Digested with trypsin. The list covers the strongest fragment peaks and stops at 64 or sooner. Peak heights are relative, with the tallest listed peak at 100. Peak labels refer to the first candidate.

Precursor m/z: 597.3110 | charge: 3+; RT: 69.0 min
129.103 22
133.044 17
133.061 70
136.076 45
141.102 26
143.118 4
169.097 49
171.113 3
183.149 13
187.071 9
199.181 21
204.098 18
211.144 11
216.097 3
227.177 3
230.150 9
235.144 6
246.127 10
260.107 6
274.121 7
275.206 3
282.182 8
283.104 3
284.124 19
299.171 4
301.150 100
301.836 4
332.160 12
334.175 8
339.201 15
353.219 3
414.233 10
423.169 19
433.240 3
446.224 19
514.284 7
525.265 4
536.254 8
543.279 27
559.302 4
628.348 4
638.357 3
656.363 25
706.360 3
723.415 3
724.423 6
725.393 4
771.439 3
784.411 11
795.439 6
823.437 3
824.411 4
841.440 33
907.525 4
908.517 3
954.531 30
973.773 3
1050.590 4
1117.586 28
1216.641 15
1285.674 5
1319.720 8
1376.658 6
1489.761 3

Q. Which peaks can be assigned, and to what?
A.
* 133.061 = y1+
* 204.098 = y2+
* 301.150 = y3+
* 414.233 = y4+
* 230.150 = b2+
* 446.224 = b4+
* 543.279 = b5+
* 656.363 = b6+
* 784.411 = b7+
* 841.440 = b8+
* 954.531 = b9+
* 1117.586 = b10+
* 559.302 = b10++
* 1216.641 = b11+
* 1489.761 = b13+
* 187.071 = y2-NH3+
* 284.124 = y3-NH3+
* 525.265 = b5-H2O+
* 638.357 = b6-H2O+
* 823.437 = b8-H2O+
* 824.411 = b8-NH3+
* 141.102 = internal-PA-CO
* 143.118 = internal-GL-CO
* 169.097 = internal-PA
* 171.113 = internal-GL
* 183.149 = internal-PI-CO
* 211.144 = internal-PI
* 246.127 = internal-C[Carbamidomethyl]L-CO
* 260.107 = internal-VC[Carbamidomethyl]
* 274.121 = internal-C[Carbamidomethyl]L
* 282.182 = internal-LPA
* 299.171 = internal-IQG
* 334.175 = internal-GLY
* 339.201 = internal-PIQ
* 423.169 = internal-YVC[Carbamidomethyl]
* 536.254 = internal-LYVC[Carbamidomethyl]
* 133.044 = imm. C(cam)
* 136.076 = imm. Y

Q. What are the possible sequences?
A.
1) TKTDPIQGLYVC[Carbamidomethyl]LPAN (99%)

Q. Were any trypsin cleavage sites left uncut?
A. Missed cleavage count: 1; located after K2.

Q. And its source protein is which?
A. Uncharacterized protein (SMACR_07978, A0A8S8ZTL5), residues 95 to 110.

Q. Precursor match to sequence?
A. Error +1.8 ppm vs. calculated m/z 597.3100.